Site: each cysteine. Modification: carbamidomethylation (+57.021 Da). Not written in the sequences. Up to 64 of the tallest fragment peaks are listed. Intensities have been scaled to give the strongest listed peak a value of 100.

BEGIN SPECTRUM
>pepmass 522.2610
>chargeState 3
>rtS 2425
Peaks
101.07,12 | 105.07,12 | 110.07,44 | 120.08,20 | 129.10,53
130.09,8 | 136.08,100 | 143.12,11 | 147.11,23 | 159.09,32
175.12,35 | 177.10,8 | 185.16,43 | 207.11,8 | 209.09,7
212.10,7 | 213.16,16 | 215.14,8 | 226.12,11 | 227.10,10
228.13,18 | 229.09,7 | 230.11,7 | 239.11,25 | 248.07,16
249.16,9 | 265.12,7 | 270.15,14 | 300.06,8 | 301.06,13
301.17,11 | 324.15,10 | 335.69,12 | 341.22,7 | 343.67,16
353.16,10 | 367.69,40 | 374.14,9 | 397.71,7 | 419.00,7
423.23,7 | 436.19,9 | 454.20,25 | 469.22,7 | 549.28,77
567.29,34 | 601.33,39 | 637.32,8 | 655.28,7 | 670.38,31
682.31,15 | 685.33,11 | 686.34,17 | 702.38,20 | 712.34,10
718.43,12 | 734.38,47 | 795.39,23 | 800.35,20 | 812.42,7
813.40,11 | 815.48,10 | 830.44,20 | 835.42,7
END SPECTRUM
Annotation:
- y1 +K, 147.11
- y5, 637.32
- y6 +P, 734.38
- y6^2, 367.69
- y7 +T, 835.42
- b2 +TH, 239.11
- b3 +N, 353.16
- b4 +T, 454.20
- b5 +L, 567.29
- y1-H2O, 129.10
- y1-NH3, 130.09
- y6-CH4SO, 670.38
- y6-CH4SO^2, 335.69
- b4-H2O, 436.19
- b5-H2O, 549.28
- b6-H2O, 712.34
- internal PE-H2O, 209.09
- internal TL, 215.14
- internal PE, 227.10
- internal YT, 265.12
- internal PEM(ox), 374.14
- immonium H, 110.07
- immonium Y, 136.08
ID: THNTLYTPEM(ox)LTK
Conf.: almost certain, 99%
PTMs: oxidation on M10
Formula: C68H109N17O23S
Theoretical neutral mass: 1563.7603 Da
Precursor error: +0.6 ppm
Matched intensity: 51%
Bonds covered: 8 of 12
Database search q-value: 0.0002
Neutral mass: 1563.761 Da
Stretches of unproven order: T1-H2, E9-T12

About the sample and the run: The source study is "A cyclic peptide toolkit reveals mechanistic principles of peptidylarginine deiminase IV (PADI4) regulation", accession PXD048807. The sample material stems from Mus musculus. Sample conditions: strain: E14 mouse embryonic stem cells; material: cell lysate; genotype: stable expression of human PADI4; extract: cyclic peptide pull-down. Proteins were subjected to digestion with trypsin. Acquisition details: instrument Q Exactive, fragmentation HCD.